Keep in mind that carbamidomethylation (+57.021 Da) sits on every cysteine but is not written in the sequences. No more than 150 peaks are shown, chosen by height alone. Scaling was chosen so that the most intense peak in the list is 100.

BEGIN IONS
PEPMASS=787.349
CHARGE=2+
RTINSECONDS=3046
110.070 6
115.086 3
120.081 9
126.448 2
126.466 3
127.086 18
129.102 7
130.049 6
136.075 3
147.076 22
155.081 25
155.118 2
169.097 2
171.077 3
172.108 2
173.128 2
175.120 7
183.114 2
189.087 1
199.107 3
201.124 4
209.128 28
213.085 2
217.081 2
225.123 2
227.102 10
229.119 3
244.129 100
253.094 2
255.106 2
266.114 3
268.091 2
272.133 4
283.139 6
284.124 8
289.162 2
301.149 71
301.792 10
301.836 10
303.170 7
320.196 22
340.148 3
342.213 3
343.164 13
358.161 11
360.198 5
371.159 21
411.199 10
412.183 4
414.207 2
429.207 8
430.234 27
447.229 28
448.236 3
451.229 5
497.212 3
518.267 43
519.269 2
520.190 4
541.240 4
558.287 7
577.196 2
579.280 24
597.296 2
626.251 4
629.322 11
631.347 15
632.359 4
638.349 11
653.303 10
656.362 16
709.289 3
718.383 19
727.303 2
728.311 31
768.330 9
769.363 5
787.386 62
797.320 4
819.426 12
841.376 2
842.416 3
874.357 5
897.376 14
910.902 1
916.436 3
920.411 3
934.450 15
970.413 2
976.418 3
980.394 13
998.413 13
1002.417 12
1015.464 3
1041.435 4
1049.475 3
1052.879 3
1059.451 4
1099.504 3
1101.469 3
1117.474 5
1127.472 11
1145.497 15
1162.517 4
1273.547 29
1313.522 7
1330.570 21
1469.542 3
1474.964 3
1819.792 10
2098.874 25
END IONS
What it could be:
#1 VGDPFHDETFQGPQ - near certain, 99%
Elemental formula: C70H96N18O24; Calculated mass: 1572.6845 Da; Explained intensity: 35%; Bond coverage: 8 of 13; Observed mass: 1572.683 Da; Residues whose order the peaks leave open: V1-H6
Ion assignments: 147.076 y1 +Q; 244.129 y2 +P; 301.149 y3 +G; 429.207 y4 +Q; 653.303 b6; 768.330 b7 +D; 897.376 b8 +E; 998.413 b9 +T; 1145.497 b10 +F; 1273.547 b11 +Q; 1330.570 b12 +G; 130.049 y1-17; 227.102 y2-17; 283.139 y3-18; 284.124 y3-17; 411.199 y4-18; 412.183 y4-17; 1041.435 y9-17; 1127.472 b10-18; 129.102 a2; 497.212 int. DPFH; 727.303 int. PFHDET; 110.070 immonium H; 120.081 immonium F

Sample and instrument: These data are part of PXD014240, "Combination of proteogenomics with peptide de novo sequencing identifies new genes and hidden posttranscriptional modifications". The sample analysed here came from Sordaria macrospora. Recorded for this sample: strain: R19027 (wild type); genotype: wild type; genome: PRJNA391581; material: mycelium; time: 7 days; medium: BMM liquid medium; method: trypsin digestion, pH 8. The proteins were cleaved with trypsin.